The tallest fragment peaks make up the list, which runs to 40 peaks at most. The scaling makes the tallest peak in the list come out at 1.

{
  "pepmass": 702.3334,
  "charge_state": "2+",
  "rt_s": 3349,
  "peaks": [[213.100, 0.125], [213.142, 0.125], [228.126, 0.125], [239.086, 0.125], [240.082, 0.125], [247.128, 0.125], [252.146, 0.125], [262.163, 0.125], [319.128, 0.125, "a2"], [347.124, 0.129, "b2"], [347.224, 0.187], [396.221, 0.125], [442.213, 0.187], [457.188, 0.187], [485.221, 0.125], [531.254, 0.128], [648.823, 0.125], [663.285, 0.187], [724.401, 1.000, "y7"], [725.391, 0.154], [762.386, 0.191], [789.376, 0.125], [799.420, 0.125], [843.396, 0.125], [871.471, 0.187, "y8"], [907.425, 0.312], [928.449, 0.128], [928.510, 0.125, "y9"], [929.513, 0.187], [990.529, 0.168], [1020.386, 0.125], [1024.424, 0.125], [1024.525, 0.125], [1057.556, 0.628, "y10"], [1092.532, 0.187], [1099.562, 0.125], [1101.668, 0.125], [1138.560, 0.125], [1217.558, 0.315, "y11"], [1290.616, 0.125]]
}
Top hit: WC[+57.0215]EGFPIANGPR (prob. 90%)
PTMs: carbamidomethylation on C2; Calculated mass: 1402.6452 Da; Error: +5.0 ppm; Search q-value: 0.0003; Residues the ladder does not order: P6-R12

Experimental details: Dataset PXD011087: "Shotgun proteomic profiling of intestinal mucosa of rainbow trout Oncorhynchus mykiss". The sample is from Oncorhynchus mykiss. Sample conditions: material: posterior intestinal mucosa; treatment: Yersinia ruckeri biotype 1 (CSF007-82) bath exposure; time: 3 days post exposure; extract: FASP tryptic digest. Cleaved with trypsin. Instrument used: TripleTOF 5600.